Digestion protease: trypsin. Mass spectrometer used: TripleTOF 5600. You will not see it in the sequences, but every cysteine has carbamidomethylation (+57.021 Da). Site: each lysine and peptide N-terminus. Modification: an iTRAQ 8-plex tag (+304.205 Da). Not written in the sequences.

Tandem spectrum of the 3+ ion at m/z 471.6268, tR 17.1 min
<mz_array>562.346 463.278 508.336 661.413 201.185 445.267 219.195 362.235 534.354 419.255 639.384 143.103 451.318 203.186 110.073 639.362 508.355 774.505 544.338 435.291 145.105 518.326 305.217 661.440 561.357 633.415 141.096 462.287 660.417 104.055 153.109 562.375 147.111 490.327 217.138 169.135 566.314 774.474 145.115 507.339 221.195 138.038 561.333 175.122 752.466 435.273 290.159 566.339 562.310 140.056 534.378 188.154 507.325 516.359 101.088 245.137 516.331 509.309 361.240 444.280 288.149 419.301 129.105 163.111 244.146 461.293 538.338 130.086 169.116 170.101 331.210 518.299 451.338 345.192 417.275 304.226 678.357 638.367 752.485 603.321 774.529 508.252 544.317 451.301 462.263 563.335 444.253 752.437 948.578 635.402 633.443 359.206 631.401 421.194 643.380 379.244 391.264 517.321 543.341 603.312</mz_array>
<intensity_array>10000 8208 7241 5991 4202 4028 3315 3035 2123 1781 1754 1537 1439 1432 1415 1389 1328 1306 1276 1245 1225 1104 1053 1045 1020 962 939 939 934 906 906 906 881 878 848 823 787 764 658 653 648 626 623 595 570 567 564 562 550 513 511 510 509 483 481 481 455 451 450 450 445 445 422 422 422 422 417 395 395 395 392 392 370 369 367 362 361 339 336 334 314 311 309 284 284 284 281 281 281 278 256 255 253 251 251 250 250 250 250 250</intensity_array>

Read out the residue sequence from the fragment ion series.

In neutral form, the 3+ precursor at m/z 471.6268 has a mass of 1411.859 Da.

y ladder as read from the C-terminus, with water plus a proton (19.018) as the base:
y1 451.318: +432.300 = K(+304.21)
y2 508.336: +57.018 = G
y3 639.384: +131.048 = M
y4 752.466: +113.082 = L/I
Last y ion to MH+: 660.40 = a gap of unknown composition

b series, read from the N-terminus, beginning at a proton (1.007):
b1 362.235: +361.228 = G with the terminal +304.21
b2 463.278: +101.043 = T
b3 562.346: +99.068 = V
b4 661.413: +99.067 = V
b5 774.505: +113.092 = L/I
Final b -> MH+ less water: 620.35 = a gap of unknown composition

The matched peptide is GTVVLMGK, calculated mass 1411.868 Da. These steps cannot tell L from I.

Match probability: 0.99
Ions assigned: b3+ = 562.35, b2+ = 463.28, y2+ = 508.34, b4+ = 661.41, b2-H2O+ = 445.27, b1+ = 362.24, a3+ = 534.35, y3+ = 639.38, y1+ = 451.32, b5+ = 774.51, b3-H2O+ = 544.34, a2+ = 435.29, immonium M = 104.06, y2-H2O+ = 490.33, y4+ = 752.47, y7-H2O++ = 517.32